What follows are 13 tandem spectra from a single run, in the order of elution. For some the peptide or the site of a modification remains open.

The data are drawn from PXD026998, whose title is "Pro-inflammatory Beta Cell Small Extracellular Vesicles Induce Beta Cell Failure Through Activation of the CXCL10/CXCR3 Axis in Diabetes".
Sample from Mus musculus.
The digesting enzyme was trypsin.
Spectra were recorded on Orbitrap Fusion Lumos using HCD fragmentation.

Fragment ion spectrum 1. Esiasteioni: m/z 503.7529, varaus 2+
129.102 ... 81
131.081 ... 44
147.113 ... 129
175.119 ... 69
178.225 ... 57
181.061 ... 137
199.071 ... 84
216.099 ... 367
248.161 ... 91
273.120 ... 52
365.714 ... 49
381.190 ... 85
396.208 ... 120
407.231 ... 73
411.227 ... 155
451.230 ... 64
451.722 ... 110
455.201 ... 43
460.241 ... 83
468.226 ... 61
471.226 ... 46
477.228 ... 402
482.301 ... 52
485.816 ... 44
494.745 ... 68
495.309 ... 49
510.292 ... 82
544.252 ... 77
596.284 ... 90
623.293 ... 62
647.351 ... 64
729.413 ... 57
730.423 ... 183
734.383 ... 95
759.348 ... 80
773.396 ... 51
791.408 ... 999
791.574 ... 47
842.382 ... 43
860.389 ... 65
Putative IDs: {"SQGSHVYTK": "99%"}
PTMs: none; Formula: C43H67N13O15; Specificity: one end was not made by the enzyme
Peak identities:
129.102 ... 81 [y1-H2O]
131.081 ... 44 [?]
147.113 ... 129 [y1]
175.119 ... 69 [?]
178.225 ... 57 [?]
181.061 ... 137 [?]
199.071 ... 84 [b2-NH3]
216.099 ... 367 [b2]
248.161 ... 91 [y2]
273.120 ... 52 [b3]
365.714 ... 49 [?]
381.190 ... 85 [int. GSHV]
396.208 ... 120 [y7^2]
407.231 ... 73 [?]
411.227 ... 155 [y3]
451.230 ... 64 [y8-H2O^2]
451.722 ... 110 [y8-NH3^2]
455.201 ... 43 [?]
460.241 ... 83 [y8^2]
468.226 ... 61 [?]
471.226 ... 46 [?]
477.228 ... 402 [?]
482.301 ... 52 [?]
485.816 ... 44 [?]
494.745 ... 68 [precursor-H2O^2]
495.309 ... 49 [?]
510.292 ... 82 [y4]
544.252 ... 77 [?]
596.284 ... 90 [b6]
623.293 ... 62 [?]
647.351 ... 64 [y5]
729.413 ... 57 [?]
730.423 ... 183 [?]
734.383 ... 95 [y6]
759.348 ... 80 [b7]
773.396 ... 51 [y7-H2O]
791.408 ... 999 [y7]
791.574 ... 47 [?]
842.382 ... 43 [b8-H2O]
860.389 ... 65 [b8]

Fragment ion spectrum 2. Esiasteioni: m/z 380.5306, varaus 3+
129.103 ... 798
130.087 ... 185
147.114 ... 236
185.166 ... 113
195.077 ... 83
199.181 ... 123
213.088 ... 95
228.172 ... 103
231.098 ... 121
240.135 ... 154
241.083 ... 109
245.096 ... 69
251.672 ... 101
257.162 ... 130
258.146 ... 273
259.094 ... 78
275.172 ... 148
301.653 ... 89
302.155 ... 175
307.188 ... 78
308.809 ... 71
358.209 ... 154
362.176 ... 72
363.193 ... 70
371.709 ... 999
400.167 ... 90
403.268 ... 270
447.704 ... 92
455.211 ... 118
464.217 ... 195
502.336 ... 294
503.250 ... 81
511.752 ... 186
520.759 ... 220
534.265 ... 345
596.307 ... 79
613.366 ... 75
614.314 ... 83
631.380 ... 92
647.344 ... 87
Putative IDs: {"VLSAADKGNVK with a calcium ion in place of two protons (+37.947 Da) (unlocalised)": "90%"}
Peak identities:
129.103 ... 798 [y1-H2O]
130.087 ... 185 [y1-NH3]
147.114 ... 236 [y1]
185.166 ... 113 [a2]
195.077 ... 83 [?]
199.181 ... 123 [?]
213.088 ... 95 [?]
228.172 ... 103 [y2-H2O]
231.098 ... 121 [?]
240.135 ... 154 [?]
241.083 ... 109 [?]
245.096 ... 69 [?]
251.672 ... 101 [?]
257.162 ... 130 [?]
258.146 ... 273 [?]
259.094 ... 78 [?]
275.172 ... 148 [?]
301.653 ... 89 [?]
302.155 ... 175 [?]
307.188 ... 78 [?]
308.809 ... 71 [?]
358.209 ... 154 [?]
362.176 ... 72 [b7^2]
363.193 ... 70 [?]
371.709 ... 999 [?]
400.167 ... 90 [?]
403.268 ... 270 [?]
447.704 ... 92 [b9^2]
455.211 ... 118 [y9-H2O^2]
464.217 ... 195 [y9^2]
502.336 ... 294 [?]
503.250 ... 81 [?]
511.752 ... 186 [y10-H2O^2]
520.759 ... 220 [y10^2]
534.265 ... 345 [?]
596.307 ... 79 [?]
613.366 ... 75 [?]
614.314 ... 83 [?]
631.380 ... 92 [?]
647.344 ... 87 [?]

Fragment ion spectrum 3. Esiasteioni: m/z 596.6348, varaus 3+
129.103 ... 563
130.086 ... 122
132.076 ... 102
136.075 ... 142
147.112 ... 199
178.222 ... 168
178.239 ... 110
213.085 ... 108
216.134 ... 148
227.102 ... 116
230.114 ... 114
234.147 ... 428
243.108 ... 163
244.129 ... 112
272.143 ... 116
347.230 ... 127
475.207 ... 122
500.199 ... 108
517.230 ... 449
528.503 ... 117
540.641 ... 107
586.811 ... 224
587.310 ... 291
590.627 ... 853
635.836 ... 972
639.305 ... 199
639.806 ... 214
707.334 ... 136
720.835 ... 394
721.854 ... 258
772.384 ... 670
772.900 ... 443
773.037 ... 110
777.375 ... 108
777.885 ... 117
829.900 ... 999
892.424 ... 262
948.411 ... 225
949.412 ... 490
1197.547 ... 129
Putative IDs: {"KDTGDTRESSSIYISK at M+1": "99%"}
PTMs: none; Formula: C74H123N21O30
Peak identities:
129.103 ... 563 [y1-H2O]
130.086 ... 122 [y1-NH3]
132.076 ... 102 [?]
136.075 ... 142 [Imm-Y]
147.112 ... 199 [y1]
178.222 ... 168 [?]
178.239 ... 110 [?]
213.085 ... 108 [?]
216.134 ... 148 [a2]
227.102 ... 116 [b2-NH3]
230.114 ... 114 [?]
234.147 ... 428 [y2]
243.108 ... 163 [?]
244.129 ... 112 [b2]
272.143 ... 116 [?]
347.230 ... 127 [y3]
475.207 ... 122 [?]
500.199 ... 108 [b5-NH3]
517.230 ... 449 [b5]
528.503 ... 117 [?]
540.641 ... 107 [?]
586.811 ... 224 [?]
587.310 ... 291 [?]
590.627 ... 853 [precursor-NH3^3]
635.836 ... 972 [y11^2]
639.305 ... 199 [b12^2]
639.806 ... 214 [b12^2+i]
707.334 ... 136 [?]
720.835 ... 394 [b13^2]
721.854 ... 258 [y13^2]
772.384 ... 670 [y14^2]
772.900 ... 443 [?]
773.037 ... 110 [?]
777.375 ... 108 [b14^2]
777.885 ... 117 [?]
829.900 ... 999 [y15^2]
892.424 ... 262 [?]
948.411 ... 225 [?]
949.412 ... 490 [?]
1197.547 ... 129 [?]

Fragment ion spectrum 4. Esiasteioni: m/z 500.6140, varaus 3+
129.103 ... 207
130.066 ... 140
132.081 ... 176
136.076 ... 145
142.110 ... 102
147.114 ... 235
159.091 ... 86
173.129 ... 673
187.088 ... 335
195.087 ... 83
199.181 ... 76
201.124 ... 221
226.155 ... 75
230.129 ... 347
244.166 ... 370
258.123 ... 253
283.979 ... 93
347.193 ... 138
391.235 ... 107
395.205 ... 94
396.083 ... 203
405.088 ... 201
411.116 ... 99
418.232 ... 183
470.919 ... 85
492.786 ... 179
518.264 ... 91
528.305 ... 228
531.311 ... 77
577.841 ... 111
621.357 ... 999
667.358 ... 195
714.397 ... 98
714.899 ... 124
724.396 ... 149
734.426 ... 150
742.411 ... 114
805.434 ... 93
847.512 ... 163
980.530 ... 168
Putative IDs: {"KEEKRPTEAVSPK at M+1": "65%"}
Peak identities:
129.103 ... 207 [y1-H2O]
130.066 ... 140 [?]
132.081 ... 176 [?]
136.076 ... 145 [?]
142.110 ... 102 [?]
147.114 ... 235 [y1]
159.091 ... 86 [?]
173.129 ... 673 [?]
187.088 ... 335 [?]
195.087 ... 83 [?]
199.181 ... 76 [?]
201.124 ... 221 [?]
226.155 ... 75 [y2-H2O]
230.129 ... 347 [?]
244.166 ... 370 [y2]
258.123 ... 253 [?]
283.979 ... 93 [?]
347.193 ... 138 [?]
391.235 ... 107 [?]
395.205 ... 94 [?]
396.083 ... 203 [?]
405.088 ... 201 [?]
411.116 ... 99 [?]
418.232 ... 183 [?]
470.919 ... 85 [?]
492.786 ... 179 [y9^2]
518.264 ... 91 [?]
528.305 ... 228 [?]
531.311 ... 77 [?]
577.841 ... 111 [?]
621.357 ... 999 [y11^2]
667.358 ... 195 [?]
714.397 ... 98 [?]
714.899 ... 124 [?]
724.396 ... 149 [?]
734.426 ... 150 [?]
742.411 ... 114 [?]
805.434 ... 93 [?]
847.512 ... 163 [?]
980.530 ... 168 [b8-H2O]

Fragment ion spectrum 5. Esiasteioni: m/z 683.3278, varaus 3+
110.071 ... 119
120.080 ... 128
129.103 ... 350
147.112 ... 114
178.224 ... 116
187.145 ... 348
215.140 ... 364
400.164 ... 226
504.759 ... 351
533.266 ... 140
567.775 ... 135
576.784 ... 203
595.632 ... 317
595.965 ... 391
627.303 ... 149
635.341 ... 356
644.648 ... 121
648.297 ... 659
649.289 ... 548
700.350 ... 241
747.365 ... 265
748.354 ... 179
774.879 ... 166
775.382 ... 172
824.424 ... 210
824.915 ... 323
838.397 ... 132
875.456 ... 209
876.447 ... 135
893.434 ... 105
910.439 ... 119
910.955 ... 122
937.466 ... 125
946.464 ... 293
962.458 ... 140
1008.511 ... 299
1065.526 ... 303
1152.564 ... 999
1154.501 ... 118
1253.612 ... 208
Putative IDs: {"DFHVDEQTTVKVPMMN[Deamidated]R": "75%"}
Peak identities:
110.071 ... 119 [Imm-H]
120.080 ... 128 [Imm-F]
129.103 ... 350 [?]
147.112 ... 114 [?]
178.224 ... 116 [?]
187.145 ... 348 [?]
215.140 ... 364 [?]
400.164 ... 226 [b3]
504.759 ... 351 [?]
533.266 ... 140 [?]
567.775 ... 135 [?]
576.784 ... 203 [?]
595.632 ... 317 [?]
595.965 ... 391 [y15^3]
627.303 ... 149 [?]
635.341 ... 356 [?]
644.648 ... 121 [?]
648.297 ... 659 [?]
649.289 ... 548 [y5]
700.350 ... 241 [b12^2]
747.365 ... 265 [?]
748.354 ... 179 [y6]
774.879 ... 166 [?]
775.382 ... 172 [y13^2]
824.424 ... 210 [?]
824.915 ... 323 [y14^2]
838.397 ... 132 [?]
875.456 ... 209 [?]
876.447 ... 135 [y7]
893.434 ... 105 [y15^2]
910.439 ... 119 [?]
910.955 ... 122 [?]
937.466 ... 125 [?]
946.464 ... 293 [?]
962.458 ... 140 [?]
1008.511 ... 299 [?]
1065.526 ... 303 [?]
1152.564 ... 999 [?]
1154.501 ... 118 [b10-H2O]
1253.612 ... 208 [?]

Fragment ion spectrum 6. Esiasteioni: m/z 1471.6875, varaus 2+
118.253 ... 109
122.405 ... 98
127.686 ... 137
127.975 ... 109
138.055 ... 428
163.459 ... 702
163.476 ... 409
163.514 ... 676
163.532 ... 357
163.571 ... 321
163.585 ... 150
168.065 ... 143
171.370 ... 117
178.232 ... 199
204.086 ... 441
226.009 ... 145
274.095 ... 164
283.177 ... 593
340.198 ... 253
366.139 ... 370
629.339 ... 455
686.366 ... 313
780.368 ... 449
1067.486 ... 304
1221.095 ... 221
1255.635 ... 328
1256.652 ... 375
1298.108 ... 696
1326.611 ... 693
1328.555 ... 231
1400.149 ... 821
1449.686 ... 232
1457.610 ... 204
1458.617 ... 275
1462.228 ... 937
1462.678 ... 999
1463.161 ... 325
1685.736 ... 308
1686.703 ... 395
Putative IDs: {"AAFGPGKGPIMLDEVEC[Carbamidomethyl]TGTESSLASC[Carbamidomethyl]R at M+2": "90%"}
PTMs: carbamidomethylation on C17 and carbamidomethylation on C27; Formula: C122H198N34O44S3
Peak identities:
118.253 ... 109 [?]
122.405 ... 98 [?]
127.686 ... 137 [?]
127.975 ... 109 [?]
138.055 ... 428 [?]
163.459 ... 702 [?]
163.476 ... 409 [?]
163.514 ... 676 [?]
163.532 ... 357 [?]
163.571 ... 321 [?]
163.585 ... 150 [?]
168.065 ... 143 [?]
171.370 ... 117 [?]
178.232 ... 199 [?]
204.086 ... 441 [?]
226.009 ... 145 [?]
274.095 ... 164 [?]
283.177 ... 593 [?]
340.198 ... 253 [?]
366.139 ... 370 [?]
629.339 ... 455 [b7]
686.366 ... 313 [b8]
780.368 ... 449 [y7]
1067.486 ... 304 [y10]
1221.095 ... 221 [?]
1255.635 ... 328 [b13]
1256.652 ... 375 [?]
1298.108 ... 696 [?]
1326.611 ... 693 [?]
1328.555 ... 231 [y12]
1400.149 ... 821 [?]
1449.686 ... 232 [?]
1457.610 ... 204 [y13]
1458.617 ... 275 [y13+i]
1462.228 ... 937 [?]
1462.678 ... 999 [?]
1463.161 ... 325 [?]
1685.736 ... 308 [y15]
1686.703 ... 395 [?]

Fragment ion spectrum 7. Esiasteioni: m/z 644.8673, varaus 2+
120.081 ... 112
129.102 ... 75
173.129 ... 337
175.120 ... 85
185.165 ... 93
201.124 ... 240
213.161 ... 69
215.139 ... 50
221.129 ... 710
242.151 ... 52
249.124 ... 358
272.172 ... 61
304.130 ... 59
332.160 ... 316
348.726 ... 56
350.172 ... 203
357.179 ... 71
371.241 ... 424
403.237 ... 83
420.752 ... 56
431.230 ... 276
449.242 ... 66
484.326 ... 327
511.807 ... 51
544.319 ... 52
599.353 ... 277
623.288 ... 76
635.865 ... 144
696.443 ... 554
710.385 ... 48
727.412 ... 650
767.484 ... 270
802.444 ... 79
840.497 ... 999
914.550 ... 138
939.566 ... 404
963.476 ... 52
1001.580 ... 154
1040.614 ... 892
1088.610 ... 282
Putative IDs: {"TFTVLQDIPVR": "99%"}
PTMs: none; Formula: C59H97N15O17; Specificity: one end was not made by the enzyme
Peak identities:
120.081 ... 112 [Imm-F]
129.102 ... 75 [?]
173.129 ... 337 [int. TV-CO]
175.120 ... 85 [y1]
185.165 ... 93 [int. VL-CO]
201.124 ... 240 [int. TV]
213.161 ... 69 [int. VL]
215.139 ... 50 [?]
221.129 ... 710 [a2]
242.151 ... 52 [int. LQ]
249.124 ... 358 [b2]
272.172 ... 61 [?]
304.130 ... 59 [?]
332.160 ... 316 [b3-H2O]
348.726 ... 56 [?]
350.172 ... 203 [b3]
357.179 ... 71 [int. LQD]
371.241 ... 424 [y3]
403.237 ... 83 [?]
420.752 ... 56 [y7^2]
431.230 ... 276 [b4-H2O]
449.242 ... 66 [b4]
484.326 ... 327 [y4]
511.807 ... 51 [y9-H2O^2]
544.319 ... 52 [b5-H2O]
599.353 ... 277 [y5]
623.288 ... 76 [?]
635.865 ... 144 [precursor-H2O^2]
696.443 ... 554 [?]
710.385 ... 48 [y6-NH3]
727.412 ... 650 [y6]
767.484 ... 270 [?]
802.444 ... 79 [?]
840.497 ... 999 [y7]
914.550 ... 138 [?]
939.566 ... 404 [y8]
963.476 ... 52 [?]
1001.580 ... 154 [?]
1040.614 ... 892 [y9]
1088.610 ... 282 [?]

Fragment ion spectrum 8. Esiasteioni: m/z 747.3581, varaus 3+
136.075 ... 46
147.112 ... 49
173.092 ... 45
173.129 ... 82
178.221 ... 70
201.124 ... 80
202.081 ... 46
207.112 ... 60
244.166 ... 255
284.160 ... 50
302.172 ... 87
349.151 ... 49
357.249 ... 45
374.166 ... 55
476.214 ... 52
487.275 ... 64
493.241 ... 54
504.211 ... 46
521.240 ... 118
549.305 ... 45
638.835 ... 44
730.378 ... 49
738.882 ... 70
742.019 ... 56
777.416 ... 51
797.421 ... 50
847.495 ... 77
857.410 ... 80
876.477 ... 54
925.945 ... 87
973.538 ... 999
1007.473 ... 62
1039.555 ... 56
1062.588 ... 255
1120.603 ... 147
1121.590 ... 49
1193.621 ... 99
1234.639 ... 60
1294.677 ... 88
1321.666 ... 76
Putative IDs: {"SFNYTGDSQAQELC[Carbamidomethyl]LYLTK at M+2": "60%"}
Peak identities:
136.075 ... 46 [Imm-Y]
147.112 ... 49 [y1]
173.092 ... 45 [?]
173.129 ... 82 [?]
178.221 ... 70 [?]
201.124 ... 80 [?]
202.081 ... 46 [?]
207.112 ... 60 [a2]
244.166 ... 255 [?]
284.160 ... 50 [?]
302.172 ... 87 [?]
349.151 ... 49 [b3]
357.249 ... 45 [?]
374.166 ... 55 [?]
476.214 ... 52 [?]
487.275 ... 64 [?]
493.241 ... 54 [?]
504.211 ... 46 [?]
521.240 ... 118 [?]
549.305 ... 45 [?]
638.835 ... 44 [?]
730.378 ... 49 [?]
738.882 ... 70 [?]
742.019 ... 56 [?]
777.416 ... 51 [?]
797.421 ... 50 [y6]
847.495 ... 77 [?]
857.410 ... 80 [?]
876.477 ... 54 [?]
925.945 ... 87 [?]
973.538 ... 999 [?]
1007.473 ... 62 [?]
1039.555 ... 56 [y8]
1062.588 ... 255 [?]
1120.603 ... 147 [?]
1121.590 ... 49 [?]
1193.621 ... 99 [?]
1234.639 ... 60 [?]
1294.677 ... 88 [?]
1321.666 ... 76 [?]

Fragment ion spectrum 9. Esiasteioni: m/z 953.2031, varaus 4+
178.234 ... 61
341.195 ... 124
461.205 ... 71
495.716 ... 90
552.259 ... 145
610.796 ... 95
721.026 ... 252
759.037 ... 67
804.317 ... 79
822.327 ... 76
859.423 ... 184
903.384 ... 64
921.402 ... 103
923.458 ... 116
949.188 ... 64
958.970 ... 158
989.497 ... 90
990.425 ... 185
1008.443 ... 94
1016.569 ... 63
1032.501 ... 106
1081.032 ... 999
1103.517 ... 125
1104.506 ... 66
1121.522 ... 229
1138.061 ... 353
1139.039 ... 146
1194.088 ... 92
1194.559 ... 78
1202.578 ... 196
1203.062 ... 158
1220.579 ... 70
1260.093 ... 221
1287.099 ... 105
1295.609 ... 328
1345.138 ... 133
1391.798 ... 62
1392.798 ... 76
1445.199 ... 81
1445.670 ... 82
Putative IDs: {"VSN[Deamidated]GAGTM[Oxidation]SVSLVADENPFAQGALRSEDC[Carbamidomethyl]FILDHGK": "80%"}
Peak identities:
178.234 ... 61 [?]
341.195 ... 124 [y3]
461.205 ... 71 [?]
495.716 ... 90 [?]
552.259 ... 145 [?]
610.796 ... 95 [?]
721.026 ... 252 [y19^3]
759.037 ... 67 [y20^3]
804.317 ... 79 [b9-H2O]
822.327 ... 76 [b9]
859.423 ... 184 [y15^2]
903.384 ... 64 [b10-H2O]
921.402 ... 103 [b10]
923.458 ... 116 [y16^2]
949.188 ... 64 [?]
958.970 ... 158 [y17^2]
989.497 ... 90 [y8]
990.425 ... 185 [b11-H2O]
1008.443 ... 94 [b11]
1016.569 ... 63 [?]
1032.501 ... 106 [y18^2]
1081.032 ... 999 [y19^2]
1103.517 ... 125 [b12-H2O]
1104.506 ... 66 [y9]
1121.522 ... 229 [b12]
1138.061 ... 353 [y20^2]
1139.039 ... 146 [?]
1194.088 ... 92 [?]
1194.559 ... 78 [?]
1202.578 ... 196 [y21^2]
1203.062 ... 158 [?]
1220.579 ... 70 [b13]
1260.093 ... 221 [y22^2]
1287.099 ... 105 [y23-NH3^2]
1295.609 ... 328 [y23^2]
1345.138 ... 133 [y24^2]
1391.798 ... 62 [?]
1392.798 ... 76 [?]
1445.199 ... 81 [y26^2]
1445.670 ... 82 [?]

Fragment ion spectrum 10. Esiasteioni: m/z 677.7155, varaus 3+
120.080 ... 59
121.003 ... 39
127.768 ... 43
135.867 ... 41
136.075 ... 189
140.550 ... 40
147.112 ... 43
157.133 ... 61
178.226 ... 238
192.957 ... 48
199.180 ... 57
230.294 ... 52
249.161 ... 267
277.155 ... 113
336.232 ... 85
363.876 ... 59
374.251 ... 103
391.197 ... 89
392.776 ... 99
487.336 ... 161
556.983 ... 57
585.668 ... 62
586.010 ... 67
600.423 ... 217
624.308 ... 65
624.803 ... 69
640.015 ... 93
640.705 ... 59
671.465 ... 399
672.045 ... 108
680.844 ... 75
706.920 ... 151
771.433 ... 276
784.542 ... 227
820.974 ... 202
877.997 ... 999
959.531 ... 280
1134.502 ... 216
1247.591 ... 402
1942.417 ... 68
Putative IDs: {"LYNVEATSYALLALLARK with a sodium ion in place of a proton (+21.982 Da) (unlocalised)": "90%"}
Peak identities:
120.080 ... 59 [?]
121.003 ... 39 [?]
127.768 ... 43 [?]
135.867 ... 41 [?]
136.075 ... 189 [Imm-Y]
140.550 ... 40 [?]
147.112 ... 43 [y1]
157.133 ... 61 [?]
178.226 ... 238 [?]
192.957 ... 48 [?]
199.180 ... 57 [?]
230.294 ... 52 [?]
249.161 ... 267 [a2]
277.155 ... 113 [b2]
336.232 ... 85 [y6^2]
363.876 ... 59 [?]
374.251 ... 103 [y3]
391.197 ... 89 [b3]
392.776 ... 99 [y7^2]
487.336 ... 161 [y4]
556.983 ... 57 [?]
585.668 ... 62 [y16^3]
586.010 ... 67 [?]
600.423 ... 217 [y5]
624.308 ... 65 [?]
624.803 ... 69 [?]
640.015 ... 93 [y17^3]
640.705 ... 59 [?]
671.465 ... 399 [y6]
672.045 ... 108 [precursor-NH3^3]
680.844 ... 75 [?]
706.920 ... 151 [?]
771.433 ... 276 [y14^2]
784.542 ... 227 [y7]
820.974 ... 202 [y15^2]
877.997 ... 999 [y16^2]
959.531 ... 280 [y17^2]
1134.502 ... 216 [b10]
1247.591 ... 402 [b11]
1942.417 ... 68 [?]

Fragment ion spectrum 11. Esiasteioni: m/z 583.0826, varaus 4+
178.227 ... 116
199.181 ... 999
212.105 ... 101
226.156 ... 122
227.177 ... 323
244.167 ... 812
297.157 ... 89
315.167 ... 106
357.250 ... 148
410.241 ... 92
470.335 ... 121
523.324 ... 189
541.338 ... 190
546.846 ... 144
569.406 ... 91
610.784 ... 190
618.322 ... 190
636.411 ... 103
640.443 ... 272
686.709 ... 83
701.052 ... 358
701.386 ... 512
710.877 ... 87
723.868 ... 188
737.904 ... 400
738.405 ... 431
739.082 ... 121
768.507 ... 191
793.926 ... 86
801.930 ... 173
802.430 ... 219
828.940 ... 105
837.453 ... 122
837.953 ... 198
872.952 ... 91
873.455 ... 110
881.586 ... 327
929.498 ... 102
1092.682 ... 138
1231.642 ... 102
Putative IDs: unassigned

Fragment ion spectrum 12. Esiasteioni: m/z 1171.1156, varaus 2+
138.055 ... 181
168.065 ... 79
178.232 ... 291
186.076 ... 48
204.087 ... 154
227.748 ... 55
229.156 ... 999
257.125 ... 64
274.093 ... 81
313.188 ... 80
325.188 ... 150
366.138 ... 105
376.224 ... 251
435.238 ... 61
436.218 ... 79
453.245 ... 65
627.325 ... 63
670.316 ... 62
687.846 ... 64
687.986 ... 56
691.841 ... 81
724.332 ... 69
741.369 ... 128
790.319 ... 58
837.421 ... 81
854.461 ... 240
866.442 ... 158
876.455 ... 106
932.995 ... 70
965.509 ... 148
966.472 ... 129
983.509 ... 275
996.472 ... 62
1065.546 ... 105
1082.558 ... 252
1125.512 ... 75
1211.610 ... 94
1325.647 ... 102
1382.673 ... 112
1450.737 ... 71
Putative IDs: {"IAQWQNLEVENGLQQLTFPL": "99%"}
PTMs: none; Formula: C107H165N27O32; Specificity: one end was not made by the enzyme
Peak identities:
138.055 ... 181 [?]
168.065 ... 79 [?]
178.232 ... 291 [?]
186.076 ... 48 [?]
204.087 ... 154 [?]
227.748 ... 55 [?]
229.156 ... 999 [y2]
257.125 ... 64 [int. QQ]
274.093 ... 81 [?]
313.188 ... 80 [b3]
325.188 ... 150 [?]
366.138 ... 105 [?]
376.224 ... 251 [y3]
435.238 ... 61 [?]
436.218 ... 79 [?]
453.245 ... 65 [?]
627.325 ... 63 [b5]
670.316 ... 62 [?]
687.846 ... 64 [?]
687.986 ... 56 [?]
691.841 ... 81 [?]
724.332 ... 69 [?]
741.369 ... 128 [b6]
790.319 ... 58 [?]
837.421 ... 81 [b7-NH3]
854.461 ... 240 [b7]
866.442 ... 158 [?]
876.455 ... 106 [?]
932.995 ... 70 [?]
965.509 ... 148 [?]
966.472 ... 129 [b8-NH3]
983.509 ... 275 [?]
996.472 ... 62 [?]
1065.546 ... 105 [b9-NH3]
1082.558 ... 252 [b9]
1125.512 ... 75 [?]
1211.610 ... 94 [b10]
1325.647 ... 102 [b11]
1382.673 ... 112 [b12]
1450.737 ... 71 [?]

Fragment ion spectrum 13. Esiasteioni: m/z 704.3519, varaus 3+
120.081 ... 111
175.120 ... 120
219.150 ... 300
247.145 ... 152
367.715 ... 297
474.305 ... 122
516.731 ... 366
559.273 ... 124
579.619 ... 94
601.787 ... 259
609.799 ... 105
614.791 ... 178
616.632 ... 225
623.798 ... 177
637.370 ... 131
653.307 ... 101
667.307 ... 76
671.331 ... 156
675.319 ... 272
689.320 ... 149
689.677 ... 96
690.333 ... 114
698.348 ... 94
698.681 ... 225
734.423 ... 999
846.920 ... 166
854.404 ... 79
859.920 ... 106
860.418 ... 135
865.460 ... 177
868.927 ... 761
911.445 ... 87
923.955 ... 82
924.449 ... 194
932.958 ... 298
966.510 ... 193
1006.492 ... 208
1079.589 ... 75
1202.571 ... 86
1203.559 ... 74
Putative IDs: {"VFQPFFVELTMPYSVIR + a calcium ion in place of two protons (+37.947 Da) (site open)": "90%"}
Peak identities:
120.081 ... 111 [Imm-F]
175.120 ... 120 [y1]
219.150 ... 300 [a2]
247.145 ... 152 [b2]
367.715 ... 297 [y6^2]
474.305 ... 122 [y4]
516.731 ... 366 [?]
559.273 ... 124 [?]
579.619 ... 94 [y14^3]
601.787 ... 259 [?]
609.799 ... 105 [?]
614.791 ... 178 [y10-H2O^2]
616.632 ... 225 [?]
623.798 ... 177 [y10^2]
637.370 ... 131 [y5]
653.307 ... 101 [?]
667.307 ... 76 [?]
671.331 ... 156 [y16^3]
675.319 ... 272 [?]
689.320 ... 149 [?]
689.677 ... 96 [?]
690.333 ... 114 [?]
698.348 ... 94 [precursor-H2O^3]
698.681 ... 225 [precursor-NH3^3]
734.423 ... 999 [y6]
846.920 ... 166 [?]
854.404 ... 79 [?]
859.920 ... 106 [y14-H2O^2]
860.418 ... 135 [y14-NH3^2]
865.460 ... 177 [b7]
868.927 ... 761 [y14^2]
911.445 ... 87 [?]
923.955 ... 82 [y15-H2O^2]
924.449 ... 194 [y15-NH3^2]
932.958 ... 298 [y15^2]
966.510 ... 193 [y8]
1006.492 ... 208 [y16^2]
1079.589 ... 75 [y9]
1202.571 ... 86 [?]
1203.559 ... 74 [?]